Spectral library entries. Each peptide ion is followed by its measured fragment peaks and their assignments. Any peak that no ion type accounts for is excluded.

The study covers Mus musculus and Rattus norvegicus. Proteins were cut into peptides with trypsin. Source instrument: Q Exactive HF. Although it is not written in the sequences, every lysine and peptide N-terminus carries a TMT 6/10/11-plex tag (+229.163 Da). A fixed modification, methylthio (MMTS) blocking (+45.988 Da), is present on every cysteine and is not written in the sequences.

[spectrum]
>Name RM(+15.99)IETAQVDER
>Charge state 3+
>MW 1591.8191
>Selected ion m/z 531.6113
M/Z,RA,annotation
112.087,8,imm R-NH3
158.091,14,y1-NH3
175.118,50,y1
193.638,8,b1²⁺
230.169,36,tag ion
287.133,8,y2-NH3
304.160,100,y2
419.185,5,y3
474.264,11,b6²⁺
510.278,93,prec-CH4SO³⁺
516.278,5,b2-NH3
645.335,25,b9²⁺
717.349,7,y6
818.398,8,y7
Chance of being right: 0.99

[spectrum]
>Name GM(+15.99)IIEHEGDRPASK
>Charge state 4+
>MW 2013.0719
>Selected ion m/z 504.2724
M/Z,RA,annotation
110.071,100,imm H
230.169,61,tag ion
239.112,10,internal-EH-CO
249.097,23,internal-EH-H2O
259.195,11,a1
267.107,22,internal-EH
287.190,57,b1
370.227,61,b2-CH4SO
376.273,14,y1
394.251,20,y5²⁺
409.219,46,y9³⁺
434.224,53,b2
463.305,22,y2
480.274,63,y7²⁺
483.310,44,b3-CH4SO
488.273,83,prec-CH4SO⁴⁺
488.524,82,prec-CH4SO⁴⁺ M+1
519.313,21,a3
534.342,10,y3
544.795,91,y8²⁺
547.308,48,b3
596.392,27,b4-CH4SO
613.325,67,y9²⁺
631.395,34,y4
660.389,11,b4
668.840,15,y10-H2O²⁺
677.846,51,y10²⁺
725.436,29,b5-CH4SO
734.386,10,y11²⁺
789.432,16,b5
Chance of being right: 0.99